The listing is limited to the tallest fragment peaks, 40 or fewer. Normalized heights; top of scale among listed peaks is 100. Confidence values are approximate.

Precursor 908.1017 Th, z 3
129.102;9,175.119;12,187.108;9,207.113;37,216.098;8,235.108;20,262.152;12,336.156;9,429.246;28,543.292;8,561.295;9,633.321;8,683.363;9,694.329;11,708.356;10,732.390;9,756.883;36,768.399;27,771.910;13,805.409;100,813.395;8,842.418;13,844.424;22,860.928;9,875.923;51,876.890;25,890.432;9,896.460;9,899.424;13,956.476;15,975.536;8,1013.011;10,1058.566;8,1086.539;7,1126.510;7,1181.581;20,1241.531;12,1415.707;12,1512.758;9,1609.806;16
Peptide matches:
1. SFTSQM[Oxidation]LSSQPPPHGDLGAPQNPNAK (99%)
PTMs: oxidation on M6
Elemental formula: C116H180N34O40S
Theoretical neutral mass: 2721.2817 Da
Error: +0.6 ppm
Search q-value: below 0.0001
From protein: Integrin beta-4 (ITGB4, P16144)
Protein positions: 1111-1136
Taxon: Homo sapiens
Precursor neutral mass: 2721.283 Da
Peaks accounted for:
129.102;9 y1-H2O,175.119;12 n/a,187.108;9 n/a,207.113;37 a2,216.098;8 SQ internal,235.108;20 b2,262.152;12 n/a,336.156;9 b3,429.246;28 y4,543.292;8 y5,561.295;9 n/a,633.321;8 n/a,683.363;9 n/a,694.329;11 n/a,708.356;10 y14^2+,732.390;9 n/a,756.883;36 y15^2+,768.399;27 y7,771.910;13 n/a,805.409;100 y16^2+,813.395;8 n/a,842.418;13 n/a,844.424;22 n/a,860.928;9 y17-NH3^2+,875.923;51 n/a,876.890;25 n/a,890.432;9 n/a,896.460;9 y9,899.424;13 n/a,956.476;15 y19^2+,975.536;8 n/a,1013.011;10 y20^2+,1058.566;8 n/a,1086.539;7 y21^2+,1126.510;7 n/a,1181.581;20 y12,1241.531;12 n/a,1415.707;12 y14,1512.758;9 y15,1609.806;16 y16

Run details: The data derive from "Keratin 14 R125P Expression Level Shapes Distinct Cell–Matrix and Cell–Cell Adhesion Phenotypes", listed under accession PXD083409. The sample originates from Homo sapiens. Sample conditions: material: integrin adhesion complexes from keratinocytes; time: 72 h culture; extract: DTBP-crosslinked integrin adhesion complex isolation, in-gel trypsin digestion. The protein sample was treated with trypsin for digestion. The instrument was Q Exactive HF.